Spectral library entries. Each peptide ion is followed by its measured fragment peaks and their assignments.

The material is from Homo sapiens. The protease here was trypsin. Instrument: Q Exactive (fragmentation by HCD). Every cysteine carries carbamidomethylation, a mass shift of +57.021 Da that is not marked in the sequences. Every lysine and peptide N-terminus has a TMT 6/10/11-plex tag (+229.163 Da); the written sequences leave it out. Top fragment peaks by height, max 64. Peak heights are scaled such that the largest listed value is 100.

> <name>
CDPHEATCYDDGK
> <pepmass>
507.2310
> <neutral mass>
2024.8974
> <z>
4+
# peak_mz;relative abundance %;assignment
133.043;7;Imm-C(cam)
136.076;51;Imm-Y
157.126;3;
166.061;2;
167.055;2;
175.119;1;
185.056;3;
188.159;2;
207.124;5;int PH-CO
230.170;20;tag ion
235.119;25;int PH
248.181;11;
267.109;2;int HE
268.135;2;
279.098;3;int YD
296.106;2;
313.244;2;
320.135;2;
356.176;13;
362.206;2;a1
364.162;9;int PHE
366.141;3;
370.173;17;b4++
376.276;19;y1
390.201;5;b1
418.995;4;
420.697;4;
420.993;16;
432.294;2;
433.243;4;
433.297;40;y2
434.695;24;b5++
470.213;10;b6++
474.241;2;
498.723;1;
504.226;4;
505.228;100;b2
511.732;13;b7-H2O++
518.236;10;
520.739;4;b7++
529.250;2;
529.752;2;
530.314;4;y3-H2O
535.265;2;
536.246;2;int PHEAT
546.242;4;y12+++
548.325;22;y3
553.275;3;
586.756;2;
587.259;3;
600.752;2;b8++
602.280;8;b3
627.331;6;
645.341;6;y4-H2O
663.351;9;y4
696.274;2;int PHEATC
739.339;6;b4
Confidence in the match: 0.99

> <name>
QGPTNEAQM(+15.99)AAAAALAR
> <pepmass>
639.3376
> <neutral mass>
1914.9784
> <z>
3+
# peak_mz;relative abundance %;assignment
136.076;6;
158.092;13;y1-NH3
175.119;64;y1
181.097;6;
188.160;6;
195.077;17;
212.103;13;
214.119;15;int AAA
229.129;6;y2-NH3
230.170;87;tag ion
238.119;12;
244.092;19;
246.156;10;y2
248.180;24;
265.118;22;
266.112;6;
295.140;14;
298.174;13;
330.233;10;a1
342.213;10;y3-NH3
355.195;10;
358.228;37;b1
376.276;20;
411.202;10;
415.250;56;b2
428.721;24;
430.277;19;y4
501.314;30;y5
550.338;9;
572.352;86;y6
582.793;9;
585.355;9;a4
591.308;41;
595.339;14;b4-H2O
606.847;100;
612.661;11;
613.351;45;b4
617.998;21;p-CH4SO+++
626.827;51;
627.328;51;
630.371;6;
643.391;31;y7
676.344;11;
704.342;19;
711.860;11;
714.424;26;y8
724.409;57;
727.392;64;b5
747.882;12;
771.418;12;
780.436;31;
797.462;17;y9-CH4SO
823.413;10;
825.457;14;
828.442;19;a6
856.436;57;b6
884.506;11;
908.495;19;
925.523;31;y10-CH4SO
927.475;28;b7
996.557;24;y11-CH4SO
1055.549;19;
1057.572;10;
1121.577;6;
Confidence in the match: 0.90